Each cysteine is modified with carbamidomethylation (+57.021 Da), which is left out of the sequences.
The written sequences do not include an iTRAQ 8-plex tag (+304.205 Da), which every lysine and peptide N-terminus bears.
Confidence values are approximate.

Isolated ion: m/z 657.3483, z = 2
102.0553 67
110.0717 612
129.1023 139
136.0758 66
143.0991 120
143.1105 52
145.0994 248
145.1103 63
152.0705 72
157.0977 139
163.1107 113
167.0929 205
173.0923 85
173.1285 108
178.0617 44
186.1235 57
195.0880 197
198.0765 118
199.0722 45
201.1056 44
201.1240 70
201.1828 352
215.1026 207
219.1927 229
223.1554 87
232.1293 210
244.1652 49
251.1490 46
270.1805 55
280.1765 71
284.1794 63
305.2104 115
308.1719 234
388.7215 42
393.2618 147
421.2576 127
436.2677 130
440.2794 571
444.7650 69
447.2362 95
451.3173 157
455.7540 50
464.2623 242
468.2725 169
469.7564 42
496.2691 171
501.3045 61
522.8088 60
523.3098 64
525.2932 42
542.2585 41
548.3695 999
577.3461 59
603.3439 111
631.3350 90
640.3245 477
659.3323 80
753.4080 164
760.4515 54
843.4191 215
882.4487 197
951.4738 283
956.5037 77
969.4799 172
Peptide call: YGDIESINV
Reliability: 99%
Elemental formula: C51[13C]7H92N13[15N]O20 | Theoretical neutral mass: 1312.6818 Da | Precursor mass error: +0.2 ppm | Intensity explained: 28% | Bonds covered: 7 of 8 | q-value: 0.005 | Order not shown by the fragments: N8-V9
What each peak is: 440.2794 -> a1 | 640.3245 -> b3 | 951.4738 -> b6-H2O | 232.1293 -> y2 | 215.1026 -> y2-NH3 | 882.4487 -> b5 | 969.4799 -> b6 | 468.2725 -> b1 | 753.4080 -> b4 | 305.2104 -> intact tag | 102.0553 -> imm. E | 136.0758 -> imm. Y | 525.2932 -> b2

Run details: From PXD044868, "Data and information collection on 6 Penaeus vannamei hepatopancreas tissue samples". Species: Penaeus vannamei. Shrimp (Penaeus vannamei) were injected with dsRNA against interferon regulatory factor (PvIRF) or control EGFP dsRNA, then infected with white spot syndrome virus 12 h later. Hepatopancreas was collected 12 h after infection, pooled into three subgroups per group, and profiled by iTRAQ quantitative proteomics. Recorded for this sample: material: hepatopancreas; treatment: white spot syndrome virus infection; time: 12 h post infection. The peptides result from digestion with trypsin. Instrument = Q Exactive HF.